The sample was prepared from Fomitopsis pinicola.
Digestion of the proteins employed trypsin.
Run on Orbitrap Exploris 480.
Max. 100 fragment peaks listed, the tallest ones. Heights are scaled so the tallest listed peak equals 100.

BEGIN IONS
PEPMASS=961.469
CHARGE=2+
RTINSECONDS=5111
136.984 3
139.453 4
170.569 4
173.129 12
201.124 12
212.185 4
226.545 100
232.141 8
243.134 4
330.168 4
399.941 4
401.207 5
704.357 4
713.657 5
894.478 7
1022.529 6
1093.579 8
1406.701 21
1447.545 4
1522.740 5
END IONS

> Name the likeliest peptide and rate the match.
* SLEADPTDAQSWYLLGR - high, 99%

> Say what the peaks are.
1406.70 -> y12, 173.13 -> a2, 201.12 -> b2, 1093.58 -> y9, 232.14 -> y2, 894.48 -> y7, 1022.53 -> y8, 401.21 -> b4, 330.17 -> b3

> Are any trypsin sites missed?
Missed cleavages: none.

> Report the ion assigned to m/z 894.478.
The ion y7 gives the peak at m/z 894.478; it corresponds to the last 7 residues (SWYLLGR), charge 1+.